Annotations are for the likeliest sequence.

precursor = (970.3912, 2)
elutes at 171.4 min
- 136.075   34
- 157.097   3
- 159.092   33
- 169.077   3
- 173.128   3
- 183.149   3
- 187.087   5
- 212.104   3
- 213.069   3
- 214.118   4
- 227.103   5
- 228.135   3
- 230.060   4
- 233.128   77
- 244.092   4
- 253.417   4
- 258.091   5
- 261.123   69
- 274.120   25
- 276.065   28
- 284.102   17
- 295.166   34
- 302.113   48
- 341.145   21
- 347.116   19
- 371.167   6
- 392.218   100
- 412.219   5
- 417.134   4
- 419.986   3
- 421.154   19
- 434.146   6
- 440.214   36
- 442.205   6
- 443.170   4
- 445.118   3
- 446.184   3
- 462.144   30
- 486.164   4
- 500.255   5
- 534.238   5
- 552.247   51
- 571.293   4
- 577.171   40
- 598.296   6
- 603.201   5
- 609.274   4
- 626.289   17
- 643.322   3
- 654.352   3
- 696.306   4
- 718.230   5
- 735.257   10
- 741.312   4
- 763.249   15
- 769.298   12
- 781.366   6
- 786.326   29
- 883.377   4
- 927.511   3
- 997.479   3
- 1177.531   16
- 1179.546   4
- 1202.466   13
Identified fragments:
m/z 295.166: y2
m/z 392.218: y3
m/z 552.247: y4
m/z 1177.531: y9
m/z 302.113: b2
m/z 462.144: b3
m/z 577.171: b4
m/z 763.249: b5
m/z 1202.466: b9
m/z 534.238: y4-H2O
m/z 284.102: b2-H2O
m/z 274.120: a2
m/z 434.146: a3
m/z 735.257: a5
m/z 214.118: NV internal
m/z 227.103: PE internal
m/z 233.128: PY-CO internal
m/z 244.092: EN internal
m/z 258.091: C(+57.02)P internal
m/z 261.123: PY internal
m/z 276.065: C(+57.02)D internal
m/z 341.145: PEN internal
m/z 347.116: WC(+57.02) internal
m/z 421.154: C(+57.02)PY internal
m/z 440.214: PENV internal
m/z 446.184: VWC(+57.02) internal
m/z 626.289: PENVW internal
m/z 786.326: PENVWC(+57.02) internal
m/z 136.075: Y immonium
m/z 159.092: W immonium
Interpretation: DWC(+57.02)DWPENVWC(+57.02)PYL (99%)
Modified residues: carbamidomethylation on C3 and carbamidomethylation on C11 | Bond coverage: 8 of 13 | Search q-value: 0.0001 | From protein: Chitin-binding type-2 domain-containing protein (NEMVEDRAFT_v1g180912, A7RQV4) | Residues: 495-508 | Taxon: Nematostella vectensis | Precursor neutral mass: 1938.768 Da

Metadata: Source species: Nematostella vectensis. Digestion enzyme: trypsin. The measurements used Q Exactive as the mass spectrometer and HCD for fragmentation.